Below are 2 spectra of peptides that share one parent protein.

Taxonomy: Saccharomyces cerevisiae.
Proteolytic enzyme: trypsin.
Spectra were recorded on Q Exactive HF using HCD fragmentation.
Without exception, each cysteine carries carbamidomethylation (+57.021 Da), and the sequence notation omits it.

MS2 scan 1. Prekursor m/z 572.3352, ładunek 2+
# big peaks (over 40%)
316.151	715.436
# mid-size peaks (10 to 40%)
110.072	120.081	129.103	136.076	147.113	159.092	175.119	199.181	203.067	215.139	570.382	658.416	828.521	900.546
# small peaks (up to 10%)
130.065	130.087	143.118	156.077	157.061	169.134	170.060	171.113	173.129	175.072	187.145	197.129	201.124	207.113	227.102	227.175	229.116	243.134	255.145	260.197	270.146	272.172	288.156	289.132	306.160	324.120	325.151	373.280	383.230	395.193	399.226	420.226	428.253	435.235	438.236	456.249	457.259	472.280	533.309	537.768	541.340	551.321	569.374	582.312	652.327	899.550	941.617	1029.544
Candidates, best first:
  SDLIGPSTLIK (confidence 99%)
Ions assigned: y1-H2O at 129.10; y1-NH3 at 130.09; int. IG-CO at 143.12; y1 at 147.11; int. IG at 171.11; a2 at 175.07; int. TL-CO at 187.15; int. TL-H2O at 197.13; int. LI-CO at 199.18; b2 at 203.07; int. TL at 215.14; int. LI at 227.18; y2 at 260.20; a3 at 288.16; b3 at 316.15; y3 at 373.28; int. DLIG at 399.23; b7-H2O at 652.33; y6 at 658.42; y7 at 715.44; y8 at 828.52

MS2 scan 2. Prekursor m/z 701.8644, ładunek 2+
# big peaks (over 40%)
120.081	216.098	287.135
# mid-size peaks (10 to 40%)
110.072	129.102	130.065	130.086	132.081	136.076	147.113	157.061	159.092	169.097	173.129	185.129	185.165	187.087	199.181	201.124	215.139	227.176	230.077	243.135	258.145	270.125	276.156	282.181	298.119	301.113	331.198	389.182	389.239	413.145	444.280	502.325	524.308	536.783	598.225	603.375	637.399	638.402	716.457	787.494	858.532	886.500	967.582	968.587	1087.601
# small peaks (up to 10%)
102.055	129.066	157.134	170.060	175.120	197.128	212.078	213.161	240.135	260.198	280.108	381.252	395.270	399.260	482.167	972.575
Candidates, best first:
  EWDNAALTLIEK (confidence 99%)
Ions assigned: a1 at 102.06; y1-H2O at 129.10; y1-NH3 at 130.09; y1 at 147.11; imm W at 159.09; y2-H2O at 258.15; y2 at 276.16; b2-H2O at 298.12; int. DNA at 301.11; y3 at 389.24; int. ALTL at 399.26; b3-H2O at 413.15; y4 at 502.33; b5-H2O at 598.23; y5 at 603.38; y6 at 716.46; y7 at 787.49; y8 at 858.53; y9 at 972.58; y10 at 1087.60

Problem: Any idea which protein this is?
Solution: Clathrin heavy chain (CHC1, P22137).